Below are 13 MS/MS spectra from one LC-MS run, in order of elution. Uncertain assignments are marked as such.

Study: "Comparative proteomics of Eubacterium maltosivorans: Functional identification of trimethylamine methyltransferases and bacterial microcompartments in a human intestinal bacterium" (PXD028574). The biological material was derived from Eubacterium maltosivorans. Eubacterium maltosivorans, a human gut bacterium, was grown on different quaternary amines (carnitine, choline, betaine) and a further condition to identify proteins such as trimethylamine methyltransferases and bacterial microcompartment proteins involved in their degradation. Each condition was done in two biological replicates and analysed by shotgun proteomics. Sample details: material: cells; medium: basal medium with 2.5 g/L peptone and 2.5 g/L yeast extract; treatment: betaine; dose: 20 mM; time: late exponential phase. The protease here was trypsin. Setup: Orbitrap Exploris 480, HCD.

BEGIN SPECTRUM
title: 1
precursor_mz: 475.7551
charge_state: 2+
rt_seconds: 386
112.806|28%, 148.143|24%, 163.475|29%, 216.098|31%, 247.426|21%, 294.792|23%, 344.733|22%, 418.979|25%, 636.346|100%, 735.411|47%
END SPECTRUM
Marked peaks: 636.346 [y5], 735.411 [y6], 216.098 [b3]
Best match: SGAVFDRAK
Chance of being right: 70%

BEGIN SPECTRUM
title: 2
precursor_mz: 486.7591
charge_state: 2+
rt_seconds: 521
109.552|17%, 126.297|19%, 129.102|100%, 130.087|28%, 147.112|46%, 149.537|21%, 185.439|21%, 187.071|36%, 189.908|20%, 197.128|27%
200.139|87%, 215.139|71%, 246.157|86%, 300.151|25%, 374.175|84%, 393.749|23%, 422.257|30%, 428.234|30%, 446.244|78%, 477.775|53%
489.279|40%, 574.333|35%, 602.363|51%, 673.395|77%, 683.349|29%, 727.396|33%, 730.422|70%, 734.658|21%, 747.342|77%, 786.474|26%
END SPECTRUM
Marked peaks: -
Best match: unidentified

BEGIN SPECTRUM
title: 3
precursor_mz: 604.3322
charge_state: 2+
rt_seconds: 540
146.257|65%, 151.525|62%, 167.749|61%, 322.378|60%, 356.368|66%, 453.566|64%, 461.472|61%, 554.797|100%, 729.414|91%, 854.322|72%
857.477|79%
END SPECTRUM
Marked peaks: 554.797 [y9(2+)], 729.414 [y6], 857.477 [y7]
Best match: VNHQIELAQR
Chance of being right: 75%

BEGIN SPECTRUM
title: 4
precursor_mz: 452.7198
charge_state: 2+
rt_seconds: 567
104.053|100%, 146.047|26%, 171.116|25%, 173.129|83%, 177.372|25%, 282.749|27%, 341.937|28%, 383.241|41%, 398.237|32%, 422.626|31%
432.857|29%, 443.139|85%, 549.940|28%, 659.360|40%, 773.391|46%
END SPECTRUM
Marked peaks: 104.053 [immonium M], 773.391 [y6], 383.241 [y3], 659.360 [y5]
Best match: MNFEHVK
Chance of being right: 75%

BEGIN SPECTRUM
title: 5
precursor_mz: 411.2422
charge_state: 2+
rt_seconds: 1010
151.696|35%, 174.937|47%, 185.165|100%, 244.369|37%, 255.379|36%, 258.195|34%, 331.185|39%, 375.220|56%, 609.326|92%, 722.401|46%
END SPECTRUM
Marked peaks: 185.165 [a2], 609.326 [y5], 375.220 [y3], 722.401 [y6]
Best match: VISFVEK
Chance of being right: 75%

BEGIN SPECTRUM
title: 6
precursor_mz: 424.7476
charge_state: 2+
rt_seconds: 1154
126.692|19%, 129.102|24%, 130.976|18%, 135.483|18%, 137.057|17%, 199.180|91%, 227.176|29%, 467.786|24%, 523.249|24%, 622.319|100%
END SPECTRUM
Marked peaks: 622.319 [y6], 199.180 [a2], 227.176 [b2], 523.249 [y5], 129.102 [y1-H2O]
Best match: LIVGGFDK
Chance of being right: 70%

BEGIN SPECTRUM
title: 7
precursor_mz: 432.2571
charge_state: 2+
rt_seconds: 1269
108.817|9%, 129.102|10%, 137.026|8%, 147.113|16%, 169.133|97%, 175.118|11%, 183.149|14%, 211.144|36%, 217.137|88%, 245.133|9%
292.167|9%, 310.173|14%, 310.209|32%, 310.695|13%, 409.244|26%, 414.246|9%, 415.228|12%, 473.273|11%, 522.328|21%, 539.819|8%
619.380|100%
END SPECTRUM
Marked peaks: 619.380 [y5], 217.137 [a2], 211.144 [int. PL], 409.244 [y3], 522.328 [y4], 147.113 [y1], 310.173 [y2], 183.149 [int. PL-CO], 473.273 [int. PLVY], 129.102 [y1-H2O], 245.133 [b2], 292.167 [y2-H2O]
Best match: IMPLVYK
Chance of being right: 95%
Molecular formula: C42H70N8O9S

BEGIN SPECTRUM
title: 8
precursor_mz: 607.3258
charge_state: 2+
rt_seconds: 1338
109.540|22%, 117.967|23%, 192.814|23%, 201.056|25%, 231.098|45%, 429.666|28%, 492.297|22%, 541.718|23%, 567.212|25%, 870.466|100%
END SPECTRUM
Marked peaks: 870.466 [y7], 231.098 [b2]
Best match: TEIPEEIINR
Chance of being right: 60%

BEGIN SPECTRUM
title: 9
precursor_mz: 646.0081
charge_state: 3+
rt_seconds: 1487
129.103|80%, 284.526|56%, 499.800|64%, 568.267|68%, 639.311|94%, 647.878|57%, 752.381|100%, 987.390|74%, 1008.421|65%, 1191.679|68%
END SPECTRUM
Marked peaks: 752.381 [y6], 639.311 [y5], 568.267 [y4]
Best match: IVKVDIDENSALATEYR
Chance of being right: 60%

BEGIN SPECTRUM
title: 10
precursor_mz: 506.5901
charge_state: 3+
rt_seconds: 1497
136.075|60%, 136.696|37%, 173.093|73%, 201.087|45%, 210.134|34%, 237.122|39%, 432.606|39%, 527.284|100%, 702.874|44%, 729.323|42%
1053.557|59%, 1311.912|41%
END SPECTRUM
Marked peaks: 527.284 [y8(2+)], 173.093 [a2], 136.075 [immonium Y], 1053.557 [y8], 201.087 [b2]
Best match: AETYPEFYEKLK
Chance of being right: 60%

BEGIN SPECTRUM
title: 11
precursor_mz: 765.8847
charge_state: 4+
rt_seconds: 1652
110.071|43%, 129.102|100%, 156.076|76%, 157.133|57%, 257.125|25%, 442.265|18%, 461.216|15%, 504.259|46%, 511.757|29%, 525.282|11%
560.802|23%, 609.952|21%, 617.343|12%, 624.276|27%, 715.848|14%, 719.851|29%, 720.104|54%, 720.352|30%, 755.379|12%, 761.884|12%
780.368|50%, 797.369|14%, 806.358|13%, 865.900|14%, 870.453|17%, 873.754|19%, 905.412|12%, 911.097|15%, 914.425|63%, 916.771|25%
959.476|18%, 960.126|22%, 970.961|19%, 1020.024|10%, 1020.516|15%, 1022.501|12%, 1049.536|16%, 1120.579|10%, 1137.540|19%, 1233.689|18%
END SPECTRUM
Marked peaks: -
Best match: unknown
Several fragments fit a peptide of similar m/z: AIKELDEAHILPHGGDQVNNKGVYGFTH, charge 4, m/z 765.64; its peaks: 156.076 [y1], 257.125 [y2], 442.265 [b4], 461.216 [y4], 624.276 [y5], 780.368 [y7], 870.453 [b8], 1022.501 [y9], 1233.689 [b11]

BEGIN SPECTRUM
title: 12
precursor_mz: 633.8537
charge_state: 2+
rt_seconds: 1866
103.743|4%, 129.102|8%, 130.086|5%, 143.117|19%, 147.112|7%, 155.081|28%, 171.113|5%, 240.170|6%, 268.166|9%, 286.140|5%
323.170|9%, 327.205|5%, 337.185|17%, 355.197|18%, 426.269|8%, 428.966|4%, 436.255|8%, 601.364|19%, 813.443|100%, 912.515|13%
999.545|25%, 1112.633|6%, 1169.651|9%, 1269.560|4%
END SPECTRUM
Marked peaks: -
Best match: no peptide assigned

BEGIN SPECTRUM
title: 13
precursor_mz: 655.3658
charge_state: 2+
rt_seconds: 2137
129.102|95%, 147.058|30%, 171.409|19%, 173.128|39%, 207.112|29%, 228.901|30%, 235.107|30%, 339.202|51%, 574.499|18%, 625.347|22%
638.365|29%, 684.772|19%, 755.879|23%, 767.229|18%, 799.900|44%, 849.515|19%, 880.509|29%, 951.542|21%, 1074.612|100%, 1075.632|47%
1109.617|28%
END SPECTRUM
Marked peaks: -
Best match: unknown